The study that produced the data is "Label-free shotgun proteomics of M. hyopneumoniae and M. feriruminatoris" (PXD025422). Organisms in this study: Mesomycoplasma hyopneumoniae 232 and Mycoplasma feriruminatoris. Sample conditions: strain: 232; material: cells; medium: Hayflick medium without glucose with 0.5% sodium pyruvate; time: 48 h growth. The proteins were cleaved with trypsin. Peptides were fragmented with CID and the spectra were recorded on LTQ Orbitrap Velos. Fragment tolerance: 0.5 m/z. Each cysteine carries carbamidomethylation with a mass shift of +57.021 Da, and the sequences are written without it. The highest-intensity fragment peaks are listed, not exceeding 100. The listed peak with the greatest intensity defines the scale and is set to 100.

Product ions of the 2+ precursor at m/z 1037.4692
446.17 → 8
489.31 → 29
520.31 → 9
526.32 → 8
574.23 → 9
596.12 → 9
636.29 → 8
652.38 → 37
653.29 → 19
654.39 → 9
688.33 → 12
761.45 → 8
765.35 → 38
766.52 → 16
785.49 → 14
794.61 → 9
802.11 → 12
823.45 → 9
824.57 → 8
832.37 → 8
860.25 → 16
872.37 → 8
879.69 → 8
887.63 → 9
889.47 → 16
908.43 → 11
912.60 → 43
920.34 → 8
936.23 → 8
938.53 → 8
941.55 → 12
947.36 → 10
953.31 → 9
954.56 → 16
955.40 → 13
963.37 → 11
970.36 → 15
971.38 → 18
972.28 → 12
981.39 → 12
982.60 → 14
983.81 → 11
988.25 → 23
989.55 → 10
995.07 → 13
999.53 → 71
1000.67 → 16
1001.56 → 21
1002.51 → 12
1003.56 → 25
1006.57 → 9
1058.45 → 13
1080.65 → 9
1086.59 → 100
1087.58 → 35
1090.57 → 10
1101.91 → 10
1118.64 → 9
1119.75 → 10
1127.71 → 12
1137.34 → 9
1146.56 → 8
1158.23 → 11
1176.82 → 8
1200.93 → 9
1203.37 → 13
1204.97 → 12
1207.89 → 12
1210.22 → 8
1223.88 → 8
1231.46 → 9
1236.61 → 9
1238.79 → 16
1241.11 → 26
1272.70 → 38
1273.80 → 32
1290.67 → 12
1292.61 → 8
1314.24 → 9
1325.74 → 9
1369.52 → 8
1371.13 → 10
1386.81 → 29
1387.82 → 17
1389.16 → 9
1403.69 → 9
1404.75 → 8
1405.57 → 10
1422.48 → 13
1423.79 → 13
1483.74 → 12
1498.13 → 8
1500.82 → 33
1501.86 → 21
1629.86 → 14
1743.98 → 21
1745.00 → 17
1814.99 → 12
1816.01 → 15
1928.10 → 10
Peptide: MQADQNNWSSFLYNLDK (very high)
PTMs: none
Molecular formula: C91H132N24O30S
Monoisotopic mass: 2072.9262 Da
Matched intensity: 52%
Backbone bonds with an ion: 12 of 16
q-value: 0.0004
Organism: Mesomycoplasma hyopneumoniae
Precursor neutral mass: 2072.924 Da
Peak identities:
y9	1086.59
y8	999.53
y7	912.60
y6	765.35
y10	1272.70
y5	652.38
y9+i	1087.58
y12	1500.82
y10+i	1273.80
y4	489.31
y11	1386.81
b8	988.25
y14	1743.98
y12+i	1501.86
y5+i	653.29
b8-NH3	971.38
y14+i	1745.00
y11+i	1387.82
y6+i	766.52
y8+i	1000.67
y15+i	1816.01
b8-H2O	970.36
b12	1422.48
b9-NH3	1058.45
b8-NH3+i	972.28
b6	688.33
y15	1814.99
y12-NH3	1483.74
b12-NH3	1405.57
b5	574.23
b4	446.17
b11-NH3	1292.61